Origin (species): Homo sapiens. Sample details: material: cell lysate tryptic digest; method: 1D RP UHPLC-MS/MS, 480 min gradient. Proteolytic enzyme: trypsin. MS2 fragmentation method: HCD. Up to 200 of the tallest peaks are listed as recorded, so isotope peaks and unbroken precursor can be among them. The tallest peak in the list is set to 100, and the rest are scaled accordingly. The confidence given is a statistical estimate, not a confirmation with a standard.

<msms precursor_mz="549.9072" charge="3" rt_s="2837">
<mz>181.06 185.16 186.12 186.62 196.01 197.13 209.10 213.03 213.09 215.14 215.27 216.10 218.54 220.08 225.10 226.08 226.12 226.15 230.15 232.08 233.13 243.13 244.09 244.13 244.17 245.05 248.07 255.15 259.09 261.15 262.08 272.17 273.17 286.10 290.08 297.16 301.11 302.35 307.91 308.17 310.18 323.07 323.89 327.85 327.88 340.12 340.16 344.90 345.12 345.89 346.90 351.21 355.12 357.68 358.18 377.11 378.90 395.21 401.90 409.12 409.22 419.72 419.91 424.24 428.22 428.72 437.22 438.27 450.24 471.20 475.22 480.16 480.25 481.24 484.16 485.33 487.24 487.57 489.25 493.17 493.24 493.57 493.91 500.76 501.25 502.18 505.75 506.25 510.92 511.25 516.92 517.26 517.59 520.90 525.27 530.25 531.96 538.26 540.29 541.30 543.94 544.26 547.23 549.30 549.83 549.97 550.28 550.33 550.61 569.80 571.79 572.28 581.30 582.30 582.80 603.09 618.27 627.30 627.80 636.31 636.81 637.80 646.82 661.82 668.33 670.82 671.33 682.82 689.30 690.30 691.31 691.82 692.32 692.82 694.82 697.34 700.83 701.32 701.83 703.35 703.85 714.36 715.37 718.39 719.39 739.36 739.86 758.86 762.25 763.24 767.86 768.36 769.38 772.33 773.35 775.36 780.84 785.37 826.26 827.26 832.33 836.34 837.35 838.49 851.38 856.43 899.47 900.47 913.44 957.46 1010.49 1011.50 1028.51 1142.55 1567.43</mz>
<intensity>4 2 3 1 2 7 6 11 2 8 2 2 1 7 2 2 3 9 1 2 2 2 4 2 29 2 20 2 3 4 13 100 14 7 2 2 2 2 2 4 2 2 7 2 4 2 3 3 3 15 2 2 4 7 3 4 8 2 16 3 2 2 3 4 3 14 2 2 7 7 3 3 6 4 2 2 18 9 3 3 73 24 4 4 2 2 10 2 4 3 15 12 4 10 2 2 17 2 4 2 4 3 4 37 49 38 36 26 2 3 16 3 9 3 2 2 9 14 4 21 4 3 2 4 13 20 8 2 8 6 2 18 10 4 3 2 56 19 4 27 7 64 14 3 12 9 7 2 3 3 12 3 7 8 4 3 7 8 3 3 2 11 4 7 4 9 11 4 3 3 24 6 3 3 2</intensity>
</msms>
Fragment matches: 714.36 -> y6, 700.83 -> y12++, 244.17 -> y2, 1010.49 -> y9-H2O, 636.31 -> y11++, 248.07 -> b2, 691.82 -> y12-H2O++, 571.79 -> y10++, 627.30 -> y11-H2O++, 715.37 -> y6 isotope, 899.47 -> y8, 692.32 -> y12-H2O++ isotope, 505.75 -> y9-H2O++, 520.90 -> y13+++, 226.15 -> y2-H2O, 772.33 -> y13-NH3++, 780.84 -> y13++, 471.20 -> internal PQNM, 450.24 -> y8++, 357.68 -> y6++, 220.08 -> a2, 1011.50 -> y9-H2O isotope, 636.81 -> y11++ isotope, 377.11 -> b3, 692.82 -> y12-H2O++ 2nd isotope, 900.47 -> y8 isotope, 627.80 -> y11-NH3++, 340.16 -> internal PQN, 489.25 -> y4, 1028.51 -> y9, 1142.55 -> y10, 358.18 -> y6++ isotope, 697.34 -> y6-NH3, 506.25 -> y9-H2O++ isotope, 502.18 -> internal EENE, 301.11 -> internal NEG
Best hit: SC[Carbamidomethyl]EENEGKPQNMPK - 99%
Modifications: carbamidomethylation on C2
Mass error: -1.9 ppm
Matched intensity: 29%
Backbone bonds with an ion: 9 of 13
Taxon: Homo sapiens